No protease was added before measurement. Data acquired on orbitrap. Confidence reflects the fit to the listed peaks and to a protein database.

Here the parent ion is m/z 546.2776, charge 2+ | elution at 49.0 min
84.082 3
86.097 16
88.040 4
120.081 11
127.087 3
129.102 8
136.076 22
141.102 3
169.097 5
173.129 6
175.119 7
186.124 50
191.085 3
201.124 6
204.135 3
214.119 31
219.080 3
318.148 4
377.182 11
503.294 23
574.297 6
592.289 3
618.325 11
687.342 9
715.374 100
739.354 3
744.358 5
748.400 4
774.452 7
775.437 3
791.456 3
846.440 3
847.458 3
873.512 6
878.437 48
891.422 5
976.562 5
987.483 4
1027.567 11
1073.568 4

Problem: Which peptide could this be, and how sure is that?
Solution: NVYPDGLTGR (98%)

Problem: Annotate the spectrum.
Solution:
* 175.119 = y1
* 503.294 = y5
* 618.325 = y6
* 715.374 = y7
* 878.437 = y8
* 214.119 = b2
* 377.182 = b3
* 186.124 = a2
* 86.097 = imm L/I
* 88.040 = imm D
* 136.076 = imm Y

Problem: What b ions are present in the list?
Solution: b2 and b3.

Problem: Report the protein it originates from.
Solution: TBC1 domain family member 25 (TBC1D25, Q3MII6), residues 243 to 252.

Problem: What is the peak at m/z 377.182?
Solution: The peak at m/z 377.182 comes from b3, that is, the first 3 residues (NVY), charge 1+.

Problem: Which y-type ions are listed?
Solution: y1, y5, y6, y7 and y8.